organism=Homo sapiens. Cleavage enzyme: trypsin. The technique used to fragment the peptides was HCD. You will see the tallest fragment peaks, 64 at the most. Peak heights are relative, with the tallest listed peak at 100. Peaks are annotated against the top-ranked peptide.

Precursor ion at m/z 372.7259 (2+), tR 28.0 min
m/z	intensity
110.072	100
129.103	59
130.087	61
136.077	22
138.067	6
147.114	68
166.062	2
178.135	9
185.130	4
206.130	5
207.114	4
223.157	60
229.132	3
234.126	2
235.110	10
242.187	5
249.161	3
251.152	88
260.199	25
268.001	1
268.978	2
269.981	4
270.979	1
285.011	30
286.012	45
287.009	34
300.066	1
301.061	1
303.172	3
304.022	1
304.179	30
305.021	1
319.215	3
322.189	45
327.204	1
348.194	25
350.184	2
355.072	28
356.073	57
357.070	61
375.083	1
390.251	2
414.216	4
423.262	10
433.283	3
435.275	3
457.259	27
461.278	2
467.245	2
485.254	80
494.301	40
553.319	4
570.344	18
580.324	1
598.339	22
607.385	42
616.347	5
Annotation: 110.072 H immonium | 129.103 y1-H2O | 130.087 y1-NH3 | 136.077 Y immonium | 147.114 y1 | 185.130 int LA | 207.114 int AY-CO | 223.157 a2 | 234.126 b4-H2O(2+) | 235.110 int AY | 242.187 y2-H2O | 251.152 b2 | 260.199 y2 | 304.179 b3-H2O | 322.189 b3 | 348.194 int LAY | 423.262 y3 | 457.259 a4 | 461.278 int LAYL | 467.245 b4-H2O | 485.254 b4 | 494.301 y4 | 570.344 a5 | 580.324 b5-H2O | 598.339 b5 | 607.385 y5
Peptide matches:
  HLAYLK 70%
  HIAYLK 30%
Leucine and isoleucine cannot be told apart here.
Neutral mass: 743.437 Da